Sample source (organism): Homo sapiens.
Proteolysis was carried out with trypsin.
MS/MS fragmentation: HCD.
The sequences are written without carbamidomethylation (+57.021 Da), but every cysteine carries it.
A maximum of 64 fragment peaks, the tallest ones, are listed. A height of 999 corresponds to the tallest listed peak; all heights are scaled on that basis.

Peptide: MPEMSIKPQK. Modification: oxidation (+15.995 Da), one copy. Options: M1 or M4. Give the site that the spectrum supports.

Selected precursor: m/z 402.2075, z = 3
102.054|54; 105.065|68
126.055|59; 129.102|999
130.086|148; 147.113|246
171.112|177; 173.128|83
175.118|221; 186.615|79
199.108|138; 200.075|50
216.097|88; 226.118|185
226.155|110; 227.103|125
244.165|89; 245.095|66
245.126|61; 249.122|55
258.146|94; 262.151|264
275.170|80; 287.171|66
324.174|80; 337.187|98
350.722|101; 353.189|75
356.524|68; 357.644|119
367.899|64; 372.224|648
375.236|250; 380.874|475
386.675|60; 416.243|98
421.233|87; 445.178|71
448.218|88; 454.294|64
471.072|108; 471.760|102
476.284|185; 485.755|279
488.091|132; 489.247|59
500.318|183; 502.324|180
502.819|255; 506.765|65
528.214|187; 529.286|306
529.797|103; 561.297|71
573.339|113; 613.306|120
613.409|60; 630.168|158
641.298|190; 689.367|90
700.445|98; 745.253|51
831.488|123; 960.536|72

Compatible with y7++ at 416.243, y9++ at 529.286 and y7+ at 831.488: M1. Not compatible: M4. It is on M1, making the peptide M[Oxidation]PEMSIKPQK.

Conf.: very strong
Peaks accounted for:
102.054	E immonium
129.102	y1-H2O+
130.086	y1-NH3+
147.113	y1+
186.615	y3++
245.095	b2+
258.146	y2-NH3+
275.170	y2+
350.722	y6++
372.224	y3+
380.874	precursor-CH4SO+++
416.243	y7++
445.178	internal PEMS
471.760	y8-H2O++
500.318	y4+
528.214	b5-CH4SO+
529.286	y9++
613.409	y5+
641.298	b6-CH4SO+
700.445	y6+
831.488	y7+
960.536	y8+